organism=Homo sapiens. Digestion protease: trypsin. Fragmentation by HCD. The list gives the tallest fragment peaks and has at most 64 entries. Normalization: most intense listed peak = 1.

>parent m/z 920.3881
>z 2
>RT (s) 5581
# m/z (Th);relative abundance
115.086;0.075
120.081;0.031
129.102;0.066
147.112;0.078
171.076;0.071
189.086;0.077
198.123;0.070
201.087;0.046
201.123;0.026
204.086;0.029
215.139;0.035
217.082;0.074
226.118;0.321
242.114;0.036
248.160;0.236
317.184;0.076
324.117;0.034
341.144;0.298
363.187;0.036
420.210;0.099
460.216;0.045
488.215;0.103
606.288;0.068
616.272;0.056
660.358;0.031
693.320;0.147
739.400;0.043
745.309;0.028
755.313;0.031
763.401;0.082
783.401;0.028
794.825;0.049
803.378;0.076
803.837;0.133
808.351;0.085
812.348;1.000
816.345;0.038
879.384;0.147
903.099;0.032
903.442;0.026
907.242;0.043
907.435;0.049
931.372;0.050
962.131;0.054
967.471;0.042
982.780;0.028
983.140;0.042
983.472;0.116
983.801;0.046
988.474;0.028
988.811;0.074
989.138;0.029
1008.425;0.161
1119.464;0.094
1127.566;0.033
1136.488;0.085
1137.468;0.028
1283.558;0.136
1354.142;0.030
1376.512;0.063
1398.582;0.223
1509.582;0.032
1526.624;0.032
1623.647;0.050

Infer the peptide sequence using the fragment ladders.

The precursor's neutral mass is 1838.762 Da, given m/z 920.3881 and charge 2+.

y series, C-terminal residue first, counted from water plus a proton (19.018):
y1 147.112: +128.094 = K
y2 248.160: +101.048 = T
y3 363.187: +115.027 = D
y4 420.210: +57.023 = G
y5 606.288: +186.078 = W
y6 693.320: +87.032 = S
y7 808.351: +115.031 = D
y8 879.384: +71.033 = A
y9 1008.425: +129.041 = E
y10 1136.488: +128.063 = Q
y11 1283.558: +147.070 = F
y12 1398.582: +115.024 = D
Taking the last y ion from MH+ leaves 441.19 = a gap, left open

Together the steps give [441.19]DFQEADSWGDTK, with each open stretch written as its mass.

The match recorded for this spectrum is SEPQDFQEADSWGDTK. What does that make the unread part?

441.19: SEPQ, 441.186 by calculation
Peptide mass: 1838.760 Da (calculated).

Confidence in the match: very high
Ions assigned: imm(F) (120.081), y1-H2O+ (129.102), y1+ (147.112), a2+ (189.086), int. PQ-CO (198.123), int. EA (201.087), b2+ (217.082), int. PQ (226.118), y2+ (248.160), int. PQD (341.144), y3+ (363.187), y4+ (420.210), int. PQDF (488.215), y5+ (606.288), int. PQDFQ (616.272), y6+ (693.320), y13-NH3++ (755.313), y14-NH3++ (803.837), y7+ (808.351), y14++ (812.348), y8+ (879.384), y9+ (1008.425), y10-NH3+ (1119.464), y10+ (1136.488), y11+ (1283.558), y12+ (1398.582)